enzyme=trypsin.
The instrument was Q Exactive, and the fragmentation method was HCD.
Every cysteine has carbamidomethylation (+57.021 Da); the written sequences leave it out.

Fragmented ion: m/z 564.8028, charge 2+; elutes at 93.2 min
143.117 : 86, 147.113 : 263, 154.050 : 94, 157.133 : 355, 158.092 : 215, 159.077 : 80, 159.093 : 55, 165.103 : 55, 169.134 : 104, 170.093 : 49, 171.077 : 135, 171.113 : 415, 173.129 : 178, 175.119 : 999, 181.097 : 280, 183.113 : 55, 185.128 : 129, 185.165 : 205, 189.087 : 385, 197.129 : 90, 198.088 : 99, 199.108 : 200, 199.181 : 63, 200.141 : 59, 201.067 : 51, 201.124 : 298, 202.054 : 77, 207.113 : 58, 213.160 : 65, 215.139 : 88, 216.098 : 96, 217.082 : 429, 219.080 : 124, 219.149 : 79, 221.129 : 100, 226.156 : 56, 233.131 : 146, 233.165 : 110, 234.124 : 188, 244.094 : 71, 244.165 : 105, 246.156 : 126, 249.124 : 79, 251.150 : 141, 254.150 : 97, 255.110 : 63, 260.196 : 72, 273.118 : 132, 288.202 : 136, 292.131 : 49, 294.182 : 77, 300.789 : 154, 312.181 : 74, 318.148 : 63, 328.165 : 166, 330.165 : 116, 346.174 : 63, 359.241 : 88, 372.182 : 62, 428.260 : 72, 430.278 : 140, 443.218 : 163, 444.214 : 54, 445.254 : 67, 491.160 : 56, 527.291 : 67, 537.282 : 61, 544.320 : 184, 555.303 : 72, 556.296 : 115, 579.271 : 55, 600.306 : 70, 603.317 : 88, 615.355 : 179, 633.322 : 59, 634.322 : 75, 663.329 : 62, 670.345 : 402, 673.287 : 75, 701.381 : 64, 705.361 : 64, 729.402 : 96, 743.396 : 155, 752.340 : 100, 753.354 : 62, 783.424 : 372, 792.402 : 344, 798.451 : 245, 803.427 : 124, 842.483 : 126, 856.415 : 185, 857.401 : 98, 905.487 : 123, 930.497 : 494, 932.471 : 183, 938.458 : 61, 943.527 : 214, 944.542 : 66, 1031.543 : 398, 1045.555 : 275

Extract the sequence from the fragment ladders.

Converting the precursor at m/z 564.8028 (2+) to neutral mass gives 1127.591 Da.

y ladder from the C-terminus, baseline water + proton = 19.018:
y1 175.119: +156.101 = R
y2 312.181: +137.062 = H
y3 443.218: +131.037 = M
y4 556.296: +113.078 = L/I
y5 670.345: +114.049 = N
y6 783.424: +113.079 = L/I
y7 930.497: +147.073 = F
y8 1031.543: +101.046 = T
From the final y ion to the whole peptide (MH+): 97.06 = P

The b series goes from the N-terminus, and its starting value is a proton (1.007):
b2 199.108: +198.101 = possibly P + T (order not shown)
b3 346.174: +147.066 = F

The spectrum matches PTFLNLMHR, whose calculated mass is 1127.591 Da. The ladders do not distinguish L from I.

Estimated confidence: firm
Explained peaks:
y1 175.119
y2 312.181
y3 443.218
y4 556.296
y5 670.345
y6 783.424
y7 930.497
y8 1031.543
b2 199.108
b3 346.174
y1-NH3 158.092
b2-H2O 181.097
b3-H2O 328.165
a2 171.113